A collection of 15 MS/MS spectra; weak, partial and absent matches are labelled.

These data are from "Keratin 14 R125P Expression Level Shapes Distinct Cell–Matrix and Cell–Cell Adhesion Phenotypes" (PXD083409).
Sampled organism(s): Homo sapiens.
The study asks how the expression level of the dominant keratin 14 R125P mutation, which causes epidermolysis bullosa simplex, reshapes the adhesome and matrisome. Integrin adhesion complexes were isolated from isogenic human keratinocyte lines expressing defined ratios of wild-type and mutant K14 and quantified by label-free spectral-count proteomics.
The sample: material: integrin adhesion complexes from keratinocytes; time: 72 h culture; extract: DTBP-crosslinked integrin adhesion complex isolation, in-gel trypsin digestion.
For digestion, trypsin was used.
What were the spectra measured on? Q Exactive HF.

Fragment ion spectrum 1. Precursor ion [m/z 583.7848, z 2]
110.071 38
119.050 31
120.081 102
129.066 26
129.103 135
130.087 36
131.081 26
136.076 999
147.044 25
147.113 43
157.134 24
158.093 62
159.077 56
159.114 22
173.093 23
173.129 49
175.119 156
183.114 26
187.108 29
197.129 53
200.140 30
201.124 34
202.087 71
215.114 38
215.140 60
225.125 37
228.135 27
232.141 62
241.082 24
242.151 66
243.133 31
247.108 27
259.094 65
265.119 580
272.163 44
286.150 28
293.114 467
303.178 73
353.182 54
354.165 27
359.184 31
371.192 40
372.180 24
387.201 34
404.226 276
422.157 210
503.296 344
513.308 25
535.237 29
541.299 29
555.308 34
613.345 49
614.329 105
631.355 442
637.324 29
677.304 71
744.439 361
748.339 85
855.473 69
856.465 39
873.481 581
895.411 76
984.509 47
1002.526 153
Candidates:
#1 SALFAGNEW[Oxidation]R 40%
What each peak is: 120.081: imm F, 131.081: a2, 158.093: y1-17, 159.077: b2, 175.119: y1, 272.163: b3, 359.184: y2-18, 677.304: y5, 748.339: y6, 895.411: y7

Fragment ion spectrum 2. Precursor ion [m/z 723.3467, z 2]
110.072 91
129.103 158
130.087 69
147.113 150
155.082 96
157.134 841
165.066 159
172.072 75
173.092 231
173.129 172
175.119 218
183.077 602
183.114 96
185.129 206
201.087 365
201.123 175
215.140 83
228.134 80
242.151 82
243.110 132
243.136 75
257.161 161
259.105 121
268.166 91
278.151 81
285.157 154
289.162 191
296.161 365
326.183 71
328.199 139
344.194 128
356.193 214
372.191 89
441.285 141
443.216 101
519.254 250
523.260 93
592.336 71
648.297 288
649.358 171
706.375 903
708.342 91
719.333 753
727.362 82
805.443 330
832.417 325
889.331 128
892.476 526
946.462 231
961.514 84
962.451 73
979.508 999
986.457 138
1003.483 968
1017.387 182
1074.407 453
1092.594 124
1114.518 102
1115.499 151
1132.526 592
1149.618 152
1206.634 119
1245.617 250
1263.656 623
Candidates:
#1 [Acetyl]-ASLEGNLAETENR 85%
Molecular formula: C58H96N18O25; Precursor error: -0.4 ppm; Share of listed intensity explained: 54%; Backbone bonds with an ion: 10 of 12; Protein's organism: Homo sapiens
What each peak is: 157.134: internal-LA-28, 172.072: internal-GN, 173.092: a2, 173.129: internal-SL-28, 175.119: y1, 183.077: b2-18, 183.114: internal-SL-18, 185.129: internal-LA, 201.087: b2, 201.123: internal-SL, 215.140: internal-LE-28, 228.134: internal-NL, 243.136: internal-LE, 285.157: internal-GNL, 289.162: y2, 296.161: b3-18, 356.193: internal-GNLA, 443.216: b4, 519.254: y4, 648.297: y5, 719.333: y6, 727.362: b7, 832.417: y7, 946.462: y8, 986.457: y9-17, 1003.483: y9, 1114.518: y10-18, 1115.499: y10-17, 1132.526: y10, 1245.617: y11

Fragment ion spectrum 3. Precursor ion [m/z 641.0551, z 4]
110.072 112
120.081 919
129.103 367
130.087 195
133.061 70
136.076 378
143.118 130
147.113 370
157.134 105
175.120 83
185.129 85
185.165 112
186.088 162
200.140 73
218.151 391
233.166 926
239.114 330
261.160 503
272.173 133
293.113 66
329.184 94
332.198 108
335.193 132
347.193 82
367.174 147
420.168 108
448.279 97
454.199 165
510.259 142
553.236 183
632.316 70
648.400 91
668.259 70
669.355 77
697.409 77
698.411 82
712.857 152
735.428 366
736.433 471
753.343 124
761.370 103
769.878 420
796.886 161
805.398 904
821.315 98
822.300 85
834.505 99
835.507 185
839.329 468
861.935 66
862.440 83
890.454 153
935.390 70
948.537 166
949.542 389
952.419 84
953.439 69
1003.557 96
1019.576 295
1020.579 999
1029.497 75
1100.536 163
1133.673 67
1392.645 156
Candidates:
#1 THQGENN[Deamidated]GLANSIRDSLNEYEAK 50%
#2 THQGEN[Deamidated]NGLANSIRDSLNEYEAK 50%
The doubt is over which residue is modified.
Protein's organism: Homo sapiens
What each peak is for the first candidate: 110.072: imm H, 129.103: y1-18, 130.087: y1-17, 136.076: imm Y, 147.113: y1, 157.134: internal-LA-28, 185.129: internal-LA, 186.088: internal-QG, 200.140: y2-18, 218.151: y2, 239.114: b2, 293.113: internal-EY, 329.184: y3-18, 347.193: y3, 367.174: b3, 420.168: b8^2, 510.259: y4, 553.236: b5, 632.316: y17^3, 712.857: y12^2, 753.343: y6, 761.370: y13-17^2, 769.878: y13^2, 796.886: y14-17^2, 805.398: y14^2, 821.315: b8-18, 822.300: b8-17, 839.329: b8, 861.935: y15^2, 862.440: y15^2 M+1, 890.454: y16^2, 935.390: b9-17, 952.419: b9

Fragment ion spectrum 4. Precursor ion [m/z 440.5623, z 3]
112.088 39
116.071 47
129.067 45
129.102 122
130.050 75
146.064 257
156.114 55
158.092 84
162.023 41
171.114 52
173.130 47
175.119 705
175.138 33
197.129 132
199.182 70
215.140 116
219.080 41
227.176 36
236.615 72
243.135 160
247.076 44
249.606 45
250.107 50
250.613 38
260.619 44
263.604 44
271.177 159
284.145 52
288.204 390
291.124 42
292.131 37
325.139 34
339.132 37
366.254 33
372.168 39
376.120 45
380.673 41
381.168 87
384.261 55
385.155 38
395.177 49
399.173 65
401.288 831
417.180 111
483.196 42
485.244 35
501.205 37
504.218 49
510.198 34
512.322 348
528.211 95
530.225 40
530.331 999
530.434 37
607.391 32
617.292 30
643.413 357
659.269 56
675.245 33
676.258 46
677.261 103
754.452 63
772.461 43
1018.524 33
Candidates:
#1 [Delta:H(2)C(2)]-M[Oxidation]KDMELELLR 90%
Precursor error: +1.9 ppm; Share of listed intensity explained: 73%; Backbone bonds with an ion: 8 of 9; Protein's organism: Homo sapiens
What each peak is: 112.088: imm R-17, 146.064: a1, 158.092: y1-17, 175.119: y1, 199.182: internal-LL-28, 215.140: internal-EL-28, 219.080: internal-DM-28, 227.176: internal-LL, 243.135: internal-EL, 247.076: internal-DM, 271.177: y2-17, 284.145: b2-18, 288.204: y2, 339.132: b5^2, 376.120: internal-DME, 384.261: y3-17, 399.173: b3-18, 401.288: y3, 417.180: b3, 512.322: y4-18, 530.331: y4, 643.413: y5, 677.261: b5, 754.452: y6-18, 772.461: y6, 1018.524: y8

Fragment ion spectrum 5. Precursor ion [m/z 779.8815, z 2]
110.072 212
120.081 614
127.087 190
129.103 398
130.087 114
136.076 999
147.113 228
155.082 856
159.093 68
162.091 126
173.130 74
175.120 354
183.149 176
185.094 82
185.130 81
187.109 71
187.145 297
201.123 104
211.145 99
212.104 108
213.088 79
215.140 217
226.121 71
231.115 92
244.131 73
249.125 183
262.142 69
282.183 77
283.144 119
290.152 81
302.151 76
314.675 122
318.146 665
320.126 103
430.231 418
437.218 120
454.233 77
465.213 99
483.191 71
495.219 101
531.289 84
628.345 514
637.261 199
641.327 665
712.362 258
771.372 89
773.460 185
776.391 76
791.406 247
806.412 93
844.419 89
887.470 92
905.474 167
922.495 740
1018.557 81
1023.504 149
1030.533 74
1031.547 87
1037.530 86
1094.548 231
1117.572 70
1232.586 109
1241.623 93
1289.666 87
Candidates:
#1 [Delta:H(2)C(2)]-AGYFGDPLAPNPADK 85%
Precursor error: +1.3 ppm; Share of listed intensity explained: 66%; Backbone bonds with an ion: 10 of 14; Protein's organism: Homo sapiens
What each peak is: 120.081: imm F, 127.087: a2, 129.103: y1-18, 130.087: y1-17, 136.076: imm Y, 147.113: y1, 155.082: b2, 183.149: internal-PL-28, 185.094: internal-DP-28, 185.130: internal-LA, 211.145: internal-PL, 212.104: internal-PN, 213.088: internal-DP, 244.131: y2-18, 262.142: y2, 282.183: internal-PLA, 290.152: a3, 318.146: b3, 320.126: internal-FGD, 430.231: y4, 437.218: a4, 465.213: b4, 483.191: internal-YFGD, 495.219: internal-PNPAD, 637.261: b6, 641.327: y6, 712.362: y7, 771.372: precursor-17^2, 905.474: y9-17, 922.495: y9, 1037.530: y10, 1094.548: y11, 1241.623: y12

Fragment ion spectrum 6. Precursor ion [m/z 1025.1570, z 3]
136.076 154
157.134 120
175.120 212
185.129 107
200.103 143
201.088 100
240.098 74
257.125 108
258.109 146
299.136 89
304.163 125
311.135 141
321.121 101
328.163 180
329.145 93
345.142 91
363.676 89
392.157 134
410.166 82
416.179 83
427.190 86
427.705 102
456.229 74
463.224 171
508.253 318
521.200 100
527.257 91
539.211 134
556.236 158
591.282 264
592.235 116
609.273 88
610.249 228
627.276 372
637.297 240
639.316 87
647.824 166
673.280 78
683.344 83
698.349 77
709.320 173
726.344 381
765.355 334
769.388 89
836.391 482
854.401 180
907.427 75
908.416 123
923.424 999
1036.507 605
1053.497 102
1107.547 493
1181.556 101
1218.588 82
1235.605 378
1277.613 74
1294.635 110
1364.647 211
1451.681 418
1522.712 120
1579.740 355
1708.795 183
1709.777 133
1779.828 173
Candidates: no confident match

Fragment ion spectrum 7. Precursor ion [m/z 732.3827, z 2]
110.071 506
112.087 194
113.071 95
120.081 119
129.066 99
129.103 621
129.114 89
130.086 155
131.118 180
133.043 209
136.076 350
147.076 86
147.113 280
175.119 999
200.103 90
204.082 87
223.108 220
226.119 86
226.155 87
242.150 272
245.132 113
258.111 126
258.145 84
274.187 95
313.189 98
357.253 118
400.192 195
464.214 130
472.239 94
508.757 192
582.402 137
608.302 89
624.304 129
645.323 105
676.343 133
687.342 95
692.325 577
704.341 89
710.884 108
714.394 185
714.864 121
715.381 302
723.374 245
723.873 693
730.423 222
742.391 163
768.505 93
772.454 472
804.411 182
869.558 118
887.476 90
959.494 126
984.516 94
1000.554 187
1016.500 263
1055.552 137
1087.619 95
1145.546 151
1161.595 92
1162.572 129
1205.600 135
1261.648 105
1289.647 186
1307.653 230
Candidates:
#1 LQAEIDNIKNQR + a sodium ion in place of a proton (+21.982 Da) (site open) 90%
Protein's organism: Homo sapiens
What each peak is: 112.087: imm R-17, 129.114: imm R, 175.119: y1, 242.150: b2, 313.189: b3, 400.192: y3-17, 464.214: b4, 645.323: b11^2, 692.325: b6, 723.374: precursor-18^2, 723.873: precursor-17^2, 772.454: y6, 887.476: y7, 1000.554: y8, 1161.595: b10, 1205.600: y10-17, 1261.648: a11, 1289.647: b11

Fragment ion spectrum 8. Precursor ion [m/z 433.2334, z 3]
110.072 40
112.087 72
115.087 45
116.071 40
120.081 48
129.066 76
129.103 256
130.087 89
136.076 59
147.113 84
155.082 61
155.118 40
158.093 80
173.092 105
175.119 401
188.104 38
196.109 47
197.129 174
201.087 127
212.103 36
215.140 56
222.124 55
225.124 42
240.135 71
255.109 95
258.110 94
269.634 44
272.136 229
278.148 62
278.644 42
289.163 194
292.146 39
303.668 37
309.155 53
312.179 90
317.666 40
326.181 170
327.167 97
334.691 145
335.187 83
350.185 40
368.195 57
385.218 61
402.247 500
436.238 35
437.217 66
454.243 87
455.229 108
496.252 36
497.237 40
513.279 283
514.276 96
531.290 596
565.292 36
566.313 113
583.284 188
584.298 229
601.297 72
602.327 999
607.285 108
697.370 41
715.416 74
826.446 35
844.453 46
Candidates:
#1 NT[Dehydrated]KQEIAEINR 85%
Molecular formula: C54H92N18O19; Precursor error: -0.2 ppm; Share of listed intensity explained: 60%; Backbone bonds with an ion: 8 of 10
What each peak is: 112.087: imm R-17, 155.082: b3-17^2, 158.093: y1-17, 173.092: internal-AE-28, 175.119: y1, 201.087: internal-AE, 258.110: internal-QE, 272.136: y2-17, 289.163: y2, 292.146: b5^2, 309.155: b3-17, 326.181: b3, 385.218: y3-17, 402.247: y3, 437.217: b4-17, 454.243: b4, 513.279: y4-18, 531.290: y4, 583.284: b5, 602.327: y5, 715.416: y6, 826.446: y7-18, 844.453: y7

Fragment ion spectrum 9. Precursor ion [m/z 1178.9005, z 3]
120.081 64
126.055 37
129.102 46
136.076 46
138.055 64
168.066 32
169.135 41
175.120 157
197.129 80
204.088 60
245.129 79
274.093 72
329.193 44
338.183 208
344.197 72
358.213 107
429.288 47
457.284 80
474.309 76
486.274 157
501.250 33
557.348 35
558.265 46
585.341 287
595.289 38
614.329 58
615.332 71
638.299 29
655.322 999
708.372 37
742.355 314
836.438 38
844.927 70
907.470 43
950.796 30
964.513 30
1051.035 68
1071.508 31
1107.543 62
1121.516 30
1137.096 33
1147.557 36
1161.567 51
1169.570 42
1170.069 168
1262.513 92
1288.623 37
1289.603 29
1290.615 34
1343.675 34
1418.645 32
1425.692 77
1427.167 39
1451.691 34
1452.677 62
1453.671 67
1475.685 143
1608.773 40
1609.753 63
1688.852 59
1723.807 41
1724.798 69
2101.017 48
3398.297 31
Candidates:
#1 VPFLQPPGQSQLQASYVEFRPSQGC[Trioxidation]SPGYYR 35%
What each peak is: 120.081: imm F, 136.076: imm Y, 169.135: a2, 175.120: y1, 197.129: b2, 245.129: internal-PF, 338.183: y2, 344.197: b3, 358.213: internal-PFL, 429.288: a4, 457.284: b4, 486.274: internal-PFLQ, 501.250: y3, 557.348: a5, 558.265: y4, 585.341: b5, 595.289: internal-PPGQSQ, 638.299: y5-17, 655.322: y5, 742.355: y6, 1137.096: b20^2, 1262.513: y11, 1418.645: y25-17^2, 1427.167: y25^2, 1475.685: y26^2

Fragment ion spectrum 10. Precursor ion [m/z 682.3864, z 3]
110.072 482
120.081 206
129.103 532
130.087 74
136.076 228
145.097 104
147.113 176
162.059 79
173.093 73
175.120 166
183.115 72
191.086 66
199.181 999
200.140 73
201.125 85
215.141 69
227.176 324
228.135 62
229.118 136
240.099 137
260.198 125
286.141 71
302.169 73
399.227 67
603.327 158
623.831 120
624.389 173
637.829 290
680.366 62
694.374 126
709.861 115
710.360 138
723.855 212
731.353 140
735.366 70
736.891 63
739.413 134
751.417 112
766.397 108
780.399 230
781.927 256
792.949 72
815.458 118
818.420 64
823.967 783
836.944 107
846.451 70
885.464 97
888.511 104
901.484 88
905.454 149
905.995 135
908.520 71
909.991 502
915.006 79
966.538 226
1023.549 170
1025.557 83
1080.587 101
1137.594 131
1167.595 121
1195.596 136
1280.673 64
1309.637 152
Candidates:
#1 ILGDPEALRDLLN[Deamidated]NHILK 95%
Molecular formula: C91H153N25O28; Precursor error: +2.8 ppm; Share of listed intensity explained: 50%; Backbone bonds with an ion: 9 of 17; Protein's organism: Homo sapiens
What each peak is: 110.072: imm H, 129.103: y1-18, 130.087: y1-17, 147.113: y1, 199.181: a2, 201.125: internal-DL-28, 227.176: b2, 229.118: internal-DL, 260.198: y2, 286.141: internal-LGD, 399.227: b4, 624.389: y5, 739.413: y6, 815.458: y14-17^2, 823.967: y14^2, 836.944: b15^2, 901.484: y16-17^2, 909.991: y16^2, 966.538: y17^2, 1080.587: b10

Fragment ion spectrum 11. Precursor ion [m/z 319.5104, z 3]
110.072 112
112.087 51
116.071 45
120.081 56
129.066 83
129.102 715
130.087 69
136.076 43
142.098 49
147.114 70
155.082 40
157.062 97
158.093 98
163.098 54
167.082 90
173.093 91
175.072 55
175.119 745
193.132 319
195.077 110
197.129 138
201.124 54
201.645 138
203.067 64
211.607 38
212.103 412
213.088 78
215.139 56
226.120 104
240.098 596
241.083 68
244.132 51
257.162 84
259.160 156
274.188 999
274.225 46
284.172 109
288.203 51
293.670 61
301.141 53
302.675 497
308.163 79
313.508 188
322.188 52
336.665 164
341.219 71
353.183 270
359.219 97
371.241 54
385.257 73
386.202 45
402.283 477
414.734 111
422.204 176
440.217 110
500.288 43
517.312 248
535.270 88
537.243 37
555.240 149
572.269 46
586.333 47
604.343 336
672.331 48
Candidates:
#1 QE[Dehydrated]LSDKVR 80%
#2 QELS[Dehydrated]DKVR 5%
The doubt is over which residue is modified.
Protein's organism: Homo sapiens
What each peak is for the first candidate: 112.087: imm R-17, 158.093: y1-17, 175.072: internal-SD-28, 175.119: y1, 193.132: y3-17^2, 201.124: internal-LS, 201.645: y3^2, 203.067: internal-SD, 212.103: a2, 240.098: b2, 244.132: internal-DK, 257.162: y2-17, 259.160: y4^2, 274.188: y2, 293.670: y5-18^2, 302.675: y5^2, 313.508: precursor-18^3, 353.183: b3, 359.219: y6^2, 385.257: y3-17, 402.283: y3, 414.734: y7^2, 422.204: b4-18, 440.217: b4, 500.288: y4-17, 517.312: y4, 555.240: b5, 586.333: y5-18, 604.343: y5

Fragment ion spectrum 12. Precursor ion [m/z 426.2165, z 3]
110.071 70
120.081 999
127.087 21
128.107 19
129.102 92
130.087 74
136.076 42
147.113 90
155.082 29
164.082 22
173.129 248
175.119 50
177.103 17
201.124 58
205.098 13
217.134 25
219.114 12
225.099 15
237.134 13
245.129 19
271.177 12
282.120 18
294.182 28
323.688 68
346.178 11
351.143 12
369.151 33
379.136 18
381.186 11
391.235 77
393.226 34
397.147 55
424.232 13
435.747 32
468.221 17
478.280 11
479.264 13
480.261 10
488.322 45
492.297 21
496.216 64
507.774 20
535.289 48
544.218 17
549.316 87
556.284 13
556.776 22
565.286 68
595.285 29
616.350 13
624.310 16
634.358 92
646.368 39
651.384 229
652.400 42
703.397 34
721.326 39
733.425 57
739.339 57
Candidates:
#1 FN[Deamidated]GSHVVGSPFK 99%
Molecular formula: C59H85N15O17; Precursor error: +2.3 ppm; Share of listed intensity explained: 58%; Backbone bonds with an ion: 10 of 11; Protein's organism: Homo sapiens
What each peak is: 110.071: imm H, 120.081: imm F, 129.102: y1-18, 130.087: y1-17, 147.113: y1, 217.134: internal-PF-28, 225.099: internal-SH, 237.134: internal-HV, 245.129: internal-PF, 282.120: internal-GSH, 294.182: y2, 381.186: internal-GSHV, 391.235: y3, 393.226: internal-HVVG, 397.147: internal-N[Deamidated]GSH, 435.747: y8^2, 479.264: y9^2, 507.774: y10^2, 535.289: y5, 544.218: b5, 556.284: y11-18^2, 556.776: y11-17^2, 565.286: y11^2, 616.350: y6-18, 634.358: y6, 733.425: y7

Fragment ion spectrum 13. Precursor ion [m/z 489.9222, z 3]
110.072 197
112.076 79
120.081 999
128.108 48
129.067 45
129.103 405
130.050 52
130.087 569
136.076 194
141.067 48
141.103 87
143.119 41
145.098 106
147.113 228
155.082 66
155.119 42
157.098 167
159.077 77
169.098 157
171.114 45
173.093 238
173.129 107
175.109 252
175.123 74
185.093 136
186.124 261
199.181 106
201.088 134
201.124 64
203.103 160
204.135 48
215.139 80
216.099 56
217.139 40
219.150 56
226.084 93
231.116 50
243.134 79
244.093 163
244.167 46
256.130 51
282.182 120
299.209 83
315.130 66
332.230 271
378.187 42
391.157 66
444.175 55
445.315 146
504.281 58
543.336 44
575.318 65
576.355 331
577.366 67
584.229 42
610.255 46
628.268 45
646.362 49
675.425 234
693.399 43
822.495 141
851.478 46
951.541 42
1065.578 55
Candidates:
#1 TTAENEFVMLK[Carbamidomethyl]K 75%
What each peak is: 120.081: imm F, 129.103: y1-18, 130.087: y1-17, 145.098: internal-TA-28, 147.113: y1, 155.082: internal-TA-18, 173.093: internal-TA, 175.109: a2, 185.093: b2-18, 201.088: internal-AE, 203.103: b2, 216.099: internal-EN-28, 226.084: internal-EN-18, 231.116: internal-VM, 244.093: internal-EN, 256.130: b3-18, 299.209: internal-LK[Carbamidomethyl], 315.130: internal-AEN, 332.230: y2, 378.187: internal-FVM, 444.175: internal-AENE, 445.315: y3, 576.355: y4, 675.425: y5, 822.495: y6, 951.541: y7, 1065.578: y8

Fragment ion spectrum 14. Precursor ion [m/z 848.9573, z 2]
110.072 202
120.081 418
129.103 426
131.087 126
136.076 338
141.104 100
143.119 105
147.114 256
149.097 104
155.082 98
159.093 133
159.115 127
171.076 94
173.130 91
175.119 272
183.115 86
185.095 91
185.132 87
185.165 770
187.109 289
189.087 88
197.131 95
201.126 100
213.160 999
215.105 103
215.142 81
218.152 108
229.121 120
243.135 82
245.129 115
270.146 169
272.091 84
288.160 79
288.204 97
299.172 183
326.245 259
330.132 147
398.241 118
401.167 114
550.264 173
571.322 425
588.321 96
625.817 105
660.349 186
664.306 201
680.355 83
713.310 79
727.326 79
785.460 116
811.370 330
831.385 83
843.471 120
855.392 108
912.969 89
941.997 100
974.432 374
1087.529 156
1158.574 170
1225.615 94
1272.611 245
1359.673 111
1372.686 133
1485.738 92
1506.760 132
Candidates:
#1 LVLVNALYFNGQW[Dioxidation]K 85%
Molecular formula: C81H121N19O21; Precursor error: +0.9 ppm; Share of listed intensity explained: 49%; Backbone bonds with an ion: 10 of 13; Protein's organism: Homo sapiens
What each peak is: 120.081: imm F, 129.103: y1-18, 136.076: imm Y, 147.114: y1, 159.093: imm W, 185.165: a2, 213.160: b2, 299.172: internal-NAL, 326.245: b3, 398.241: internal-LVNA, 550.264: y4, 664.306: y5, 811.370: y6, 974.432: y7, 1087.529: y8, 1158.574: y9, 1272.611: y10

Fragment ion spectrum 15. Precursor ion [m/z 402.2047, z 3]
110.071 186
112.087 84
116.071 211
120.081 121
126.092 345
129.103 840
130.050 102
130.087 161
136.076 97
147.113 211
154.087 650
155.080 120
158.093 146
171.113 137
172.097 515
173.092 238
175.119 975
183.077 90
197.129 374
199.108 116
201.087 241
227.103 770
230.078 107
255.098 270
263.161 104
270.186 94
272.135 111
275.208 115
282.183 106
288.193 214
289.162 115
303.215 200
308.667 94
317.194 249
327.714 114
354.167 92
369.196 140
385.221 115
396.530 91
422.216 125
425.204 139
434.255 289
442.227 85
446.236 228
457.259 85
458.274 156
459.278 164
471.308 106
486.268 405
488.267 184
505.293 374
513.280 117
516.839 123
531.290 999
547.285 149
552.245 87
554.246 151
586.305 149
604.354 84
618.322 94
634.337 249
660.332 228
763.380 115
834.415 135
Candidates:
#1 [Acetyl]-KAEAEEAMKR 85%
Molecular formula: C49H85N15O18S; Precursor error: +0.4 ppm; Share of listed intensity explained: 25%; Backbone bonds with an ion: 8 of 9; Protein's organism: Homo sapiens
What each peak is: 112.087: imm R-17, 158.093: y1-17, 171.113: b1, 175.119: y1, 303.215: y2, 308.667: y5-18^2, 354.167: b3-17, 396.530: precursor-17^3, 425.204: b4-17, 434.255: y3, 442.227: b4, 488.267: y4-17, 505.293: y4, 554.246: b5-17, 634.337: y5, 763.380: y6, 834.415: y7